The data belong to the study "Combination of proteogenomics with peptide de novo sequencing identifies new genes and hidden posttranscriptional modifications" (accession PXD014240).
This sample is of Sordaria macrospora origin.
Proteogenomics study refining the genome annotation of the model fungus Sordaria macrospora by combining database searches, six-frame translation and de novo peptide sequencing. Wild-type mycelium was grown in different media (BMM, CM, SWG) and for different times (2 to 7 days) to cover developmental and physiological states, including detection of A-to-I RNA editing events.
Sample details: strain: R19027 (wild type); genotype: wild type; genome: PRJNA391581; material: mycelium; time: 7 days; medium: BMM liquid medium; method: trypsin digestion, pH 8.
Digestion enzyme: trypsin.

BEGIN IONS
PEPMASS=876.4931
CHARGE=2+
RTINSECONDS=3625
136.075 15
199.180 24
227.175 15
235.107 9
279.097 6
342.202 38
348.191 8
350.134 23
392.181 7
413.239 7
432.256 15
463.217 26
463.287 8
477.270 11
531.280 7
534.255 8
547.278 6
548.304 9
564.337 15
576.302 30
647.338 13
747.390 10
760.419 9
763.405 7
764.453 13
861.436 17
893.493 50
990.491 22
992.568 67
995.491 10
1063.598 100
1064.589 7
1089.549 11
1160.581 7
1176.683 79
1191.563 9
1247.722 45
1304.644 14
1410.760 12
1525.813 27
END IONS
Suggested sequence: LLDYALAVETVTTSKK - very high, 99%
PTMs: none
Molecular formula: C79H134N18O26
Calculated mass: 1750.9717 Da
Error: -0.0 ppm
Matched intensity: 78%
Bond coverage: 10 of 15
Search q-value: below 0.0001
Annotated peaks: 463.287: y4, 564.337: y5, 764.453: y7, 893.493: y8, 992.568: y9, 1063.598: y10, 1176.683: y11, 1247.722: y12, 1525.813: y14, 763.405: y14(2+), 227.175: b2, 342.202: b3, 576.302: b5, 760.419: b7, 199.180: a2, 548.304: a5, 235.107: int(YA), 279.097: int(DY), 348.191: int(YAL), 350.134: int(DYA), 392.181: int(LDY), 413.239: int(LAVE), 463.217: int(LDYA), 136.075: Y immonium
Likely interfering peptide: NSVGVGEHPVTGGIYAVENSIDGVTR, 3+, precursor 876.44. Ions: 432.256: y4, 861.436: y8, 990.491: y9, 1089.549: y10